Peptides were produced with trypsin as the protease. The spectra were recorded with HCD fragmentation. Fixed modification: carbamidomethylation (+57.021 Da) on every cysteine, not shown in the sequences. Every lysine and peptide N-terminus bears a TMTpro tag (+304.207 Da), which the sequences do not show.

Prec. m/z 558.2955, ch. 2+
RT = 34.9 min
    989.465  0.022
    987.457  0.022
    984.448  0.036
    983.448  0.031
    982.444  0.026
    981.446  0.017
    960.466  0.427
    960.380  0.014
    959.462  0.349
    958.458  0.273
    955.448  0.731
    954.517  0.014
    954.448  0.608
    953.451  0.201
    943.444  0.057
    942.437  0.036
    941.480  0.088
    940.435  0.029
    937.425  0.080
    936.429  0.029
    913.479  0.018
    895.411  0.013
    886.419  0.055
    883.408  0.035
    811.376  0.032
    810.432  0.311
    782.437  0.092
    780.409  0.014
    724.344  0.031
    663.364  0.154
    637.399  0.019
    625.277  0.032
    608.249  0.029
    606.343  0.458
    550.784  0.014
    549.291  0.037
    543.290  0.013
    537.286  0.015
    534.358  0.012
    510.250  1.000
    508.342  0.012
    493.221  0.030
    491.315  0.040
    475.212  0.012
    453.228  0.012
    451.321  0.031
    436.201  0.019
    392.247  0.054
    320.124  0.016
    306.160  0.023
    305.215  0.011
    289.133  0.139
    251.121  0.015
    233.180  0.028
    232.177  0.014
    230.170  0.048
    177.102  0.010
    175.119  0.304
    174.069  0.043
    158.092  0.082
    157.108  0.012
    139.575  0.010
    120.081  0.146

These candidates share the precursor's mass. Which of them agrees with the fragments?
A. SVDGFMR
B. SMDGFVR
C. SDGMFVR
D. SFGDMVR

A. Match counts for b and y ions: 12 for A, 4 for B, 4 for C and 4 for D.

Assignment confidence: 99%
Annotated peaks: imm. F = 120.081, y1-H2O = 157.108, y1-NH3 = 158.092, y1 = 175.119, y2-NH3 = 289.133, tag ion = 305.215, y2 = 306.160, int. DGF = 320.124, b1 = 392.247, y3-NH3 = 436.201, y3 = 453.228, b2 = 491.315, y4-NH3 = 493.221, y4 = 510.250, precursor-H2O^2 = 549.291, b3 = 606.343, y5-NH3 = 608.249, y5 = 625.277, b4 = 663.364, y6 = 724.344, a5 = 782.437, b5 = 810.432, a6 = 913.479, b6 = 941.480